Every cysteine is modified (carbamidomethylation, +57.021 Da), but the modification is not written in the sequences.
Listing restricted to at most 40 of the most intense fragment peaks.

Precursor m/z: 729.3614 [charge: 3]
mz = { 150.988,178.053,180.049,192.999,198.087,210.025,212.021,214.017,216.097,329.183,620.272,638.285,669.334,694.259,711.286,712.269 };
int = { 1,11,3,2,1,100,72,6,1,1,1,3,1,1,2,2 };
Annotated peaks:
669.334,y5
216.097,b2 +NT
329.183,b3 +I
198.087,b2-H2O
Candidate peptides: {"NTIITTSSENTNLQDIHER": "tentative"}
Measured neutral mass: 2185.062 Da

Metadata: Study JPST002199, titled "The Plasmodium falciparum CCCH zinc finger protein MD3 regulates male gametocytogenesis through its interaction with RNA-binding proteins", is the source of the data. Sample details: organism: Plasmodium falciparum. Proteolytic enzyme: trypsin. Peptide fragmentation: HCD.